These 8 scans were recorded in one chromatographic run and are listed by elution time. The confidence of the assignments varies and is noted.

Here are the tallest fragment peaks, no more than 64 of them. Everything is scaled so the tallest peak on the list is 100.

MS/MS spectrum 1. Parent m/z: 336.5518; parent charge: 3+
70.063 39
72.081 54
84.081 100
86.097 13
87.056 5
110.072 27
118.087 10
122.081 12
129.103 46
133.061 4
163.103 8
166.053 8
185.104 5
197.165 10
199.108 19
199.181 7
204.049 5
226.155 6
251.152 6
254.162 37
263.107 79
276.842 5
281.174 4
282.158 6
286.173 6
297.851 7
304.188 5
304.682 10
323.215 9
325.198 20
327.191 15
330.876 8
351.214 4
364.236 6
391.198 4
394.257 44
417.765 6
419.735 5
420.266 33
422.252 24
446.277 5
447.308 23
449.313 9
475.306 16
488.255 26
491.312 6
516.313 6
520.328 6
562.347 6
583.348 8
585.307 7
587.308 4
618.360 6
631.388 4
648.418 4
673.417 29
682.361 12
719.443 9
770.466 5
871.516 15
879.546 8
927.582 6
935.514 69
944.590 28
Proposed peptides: not identified
Seems to contain ions of: APRPPPKPM[+15.9949] (3+), giving y1 166.053; y2 263.107; b3 325.198; b4 422.252; y4 488.255; y5 585.307; y6 682.361; y8 935.514

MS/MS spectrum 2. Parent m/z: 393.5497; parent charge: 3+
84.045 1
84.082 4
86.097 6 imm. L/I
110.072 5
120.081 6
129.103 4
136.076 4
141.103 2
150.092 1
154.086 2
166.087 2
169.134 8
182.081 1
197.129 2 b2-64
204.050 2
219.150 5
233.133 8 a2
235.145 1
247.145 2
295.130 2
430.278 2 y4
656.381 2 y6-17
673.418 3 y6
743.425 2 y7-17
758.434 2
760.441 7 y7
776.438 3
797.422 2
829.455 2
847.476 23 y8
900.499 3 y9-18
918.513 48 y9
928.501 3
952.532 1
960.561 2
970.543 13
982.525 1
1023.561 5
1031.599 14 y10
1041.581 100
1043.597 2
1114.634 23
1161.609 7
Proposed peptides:
#1 M[+15.9949]LASSSRIRAA [0.99]
Precursor error: +3.0 ppm; Matched intensity: 35%; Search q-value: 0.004; Protein: Nidogen-1 (NID1, P14543); Protein positions: 1-11; Order not fixed by the main ion series: S6-R7, I8-A11

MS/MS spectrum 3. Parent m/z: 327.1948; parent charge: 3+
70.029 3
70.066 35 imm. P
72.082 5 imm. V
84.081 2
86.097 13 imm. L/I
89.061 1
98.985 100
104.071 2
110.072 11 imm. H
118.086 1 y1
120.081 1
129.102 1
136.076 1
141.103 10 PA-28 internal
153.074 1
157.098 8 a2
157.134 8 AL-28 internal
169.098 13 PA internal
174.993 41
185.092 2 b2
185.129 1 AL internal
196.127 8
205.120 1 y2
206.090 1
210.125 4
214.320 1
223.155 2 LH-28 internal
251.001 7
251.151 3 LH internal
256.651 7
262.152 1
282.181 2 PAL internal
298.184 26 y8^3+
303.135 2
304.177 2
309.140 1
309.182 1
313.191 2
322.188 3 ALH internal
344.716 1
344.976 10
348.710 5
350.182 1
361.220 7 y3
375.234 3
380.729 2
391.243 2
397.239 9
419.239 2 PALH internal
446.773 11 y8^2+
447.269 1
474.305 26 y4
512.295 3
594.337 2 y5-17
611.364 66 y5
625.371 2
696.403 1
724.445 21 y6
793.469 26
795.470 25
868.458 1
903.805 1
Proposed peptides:
#1 SPALHIRSV [0.99]
Precursor error: +1.5 ppm; Matched intensity: 50%; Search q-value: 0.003; Protein: Protocadherin beta-13 (PCDHB13, Q9Y5F0); Protein positions: 465-473; Order not fixed by the main ion series: none

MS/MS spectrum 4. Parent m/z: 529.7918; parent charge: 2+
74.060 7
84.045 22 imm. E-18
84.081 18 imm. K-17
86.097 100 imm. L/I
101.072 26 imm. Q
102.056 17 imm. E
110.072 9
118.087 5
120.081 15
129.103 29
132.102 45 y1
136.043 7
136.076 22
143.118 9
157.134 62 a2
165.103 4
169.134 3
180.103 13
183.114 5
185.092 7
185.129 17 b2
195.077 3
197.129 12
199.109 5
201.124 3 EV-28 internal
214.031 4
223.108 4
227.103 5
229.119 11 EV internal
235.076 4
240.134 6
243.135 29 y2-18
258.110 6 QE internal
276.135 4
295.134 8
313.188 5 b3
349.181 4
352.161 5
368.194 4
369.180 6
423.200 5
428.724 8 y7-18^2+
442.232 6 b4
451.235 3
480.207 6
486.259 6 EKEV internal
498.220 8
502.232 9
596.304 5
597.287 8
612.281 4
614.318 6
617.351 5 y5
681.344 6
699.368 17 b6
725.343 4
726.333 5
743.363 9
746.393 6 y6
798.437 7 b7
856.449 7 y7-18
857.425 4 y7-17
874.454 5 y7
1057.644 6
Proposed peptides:
#1 ALQEKEVEL [0.98]
Precursor error: +3.3 ppm; Matched intensity: 60%; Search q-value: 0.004; Protein: BTB/POZ domain-containing protein KCTD21 (KCTD21, Q4G0X4); Protein positions: 95-103; Order not fixed by the main ion series: A1-L2, K5-E6

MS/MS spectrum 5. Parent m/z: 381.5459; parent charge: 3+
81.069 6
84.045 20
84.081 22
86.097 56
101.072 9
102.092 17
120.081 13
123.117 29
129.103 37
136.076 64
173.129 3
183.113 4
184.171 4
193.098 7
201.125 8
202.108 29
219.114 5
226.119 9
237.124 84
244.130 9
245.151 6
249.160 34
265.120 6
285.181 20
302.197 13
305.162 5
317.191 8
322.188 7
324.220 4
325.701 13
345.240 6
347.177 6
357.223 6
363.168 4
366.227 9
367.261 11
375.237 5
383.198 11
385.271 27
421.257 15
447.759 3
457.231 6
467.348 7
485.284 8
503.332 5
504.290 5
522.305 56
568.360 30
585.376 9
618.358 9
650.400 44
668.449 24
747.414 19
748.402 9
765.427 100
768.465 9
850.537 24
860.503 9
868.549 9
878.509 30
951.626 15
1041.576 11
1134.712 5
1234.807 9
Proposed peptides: unidentified

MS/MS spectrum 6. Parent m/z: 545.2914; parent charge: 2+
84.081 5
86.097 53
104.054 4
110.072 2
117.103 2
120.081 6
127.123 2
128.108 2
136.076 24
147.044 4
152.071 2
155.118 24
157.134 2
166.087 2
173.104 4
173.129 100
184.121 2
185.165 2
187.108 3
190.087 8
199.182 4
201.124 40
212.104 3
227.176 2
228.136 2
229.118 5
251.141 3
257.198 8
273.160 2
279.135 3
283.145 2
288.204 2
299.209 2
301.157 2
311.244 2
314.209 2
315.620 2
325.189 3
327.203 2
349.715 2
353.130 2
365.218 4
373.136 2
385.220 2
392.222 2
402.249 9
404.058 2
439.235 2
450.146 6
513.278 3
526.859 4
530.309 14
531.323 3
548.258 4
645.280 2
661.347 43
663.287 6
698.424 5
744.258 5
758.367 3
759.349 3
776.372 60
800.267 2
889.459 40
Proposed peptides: unassigned

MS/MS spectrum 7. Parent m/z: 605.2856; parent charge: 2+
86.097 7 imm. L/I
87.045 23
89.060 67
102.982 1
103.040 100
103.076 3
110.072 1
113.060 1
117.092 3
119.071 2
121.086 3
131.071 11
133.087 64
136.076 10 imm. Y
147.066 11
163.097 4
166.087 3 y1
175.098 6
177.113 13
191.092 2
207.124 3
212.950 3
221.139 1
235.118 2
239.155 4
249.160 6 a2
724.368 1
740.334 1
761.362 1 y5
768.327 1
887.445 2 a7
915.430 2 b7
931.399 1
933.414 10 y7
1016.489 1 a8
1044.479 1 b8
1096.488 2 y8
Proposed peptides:
#1 LYGDRFYEF [0.75]
#2 something unlisted [0.25]

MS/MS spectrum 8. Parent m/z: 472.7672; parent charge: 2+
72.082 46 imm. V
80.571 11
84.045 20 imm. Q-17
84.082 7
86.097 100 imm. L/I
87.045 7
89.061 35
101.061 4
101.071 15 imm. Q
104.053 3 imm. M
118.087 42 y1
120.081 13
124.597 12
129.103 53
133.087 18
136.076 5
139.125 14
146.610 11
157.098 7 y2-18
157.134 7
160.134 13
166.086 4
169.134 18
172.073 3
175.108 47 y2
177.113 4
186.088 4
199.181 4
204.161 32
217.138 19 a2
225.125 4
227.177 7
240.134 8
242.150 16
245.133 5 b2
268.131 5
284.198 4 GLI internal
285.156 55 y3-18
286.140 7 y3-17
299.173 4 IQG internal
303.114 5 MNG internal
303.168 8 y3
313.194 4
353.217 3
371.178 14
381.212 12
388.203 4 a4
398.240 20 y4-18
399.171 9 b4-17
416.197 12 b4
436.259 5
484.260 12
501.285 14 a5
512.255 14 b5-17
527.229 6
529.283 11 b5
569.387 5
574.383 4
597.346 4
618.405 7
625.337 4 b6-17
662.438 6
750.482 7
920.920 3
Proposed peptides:
#1 LMNGLIQGV [0.98]
Precursor error: +4.0 ppm; Matched intensity: 54%; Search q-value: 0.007; Order not fixed by the main ion series: L1-M2, N3-G4

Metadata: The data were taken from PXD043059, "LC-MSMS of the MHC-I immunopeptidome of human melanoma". The sample analysed here came from Homo sapiens. Sample conditions: extract: MHC class I immunoprecipitated peptides. No protease digestion was performed before the peptides were measured. Acquisition instrument: orbitrap.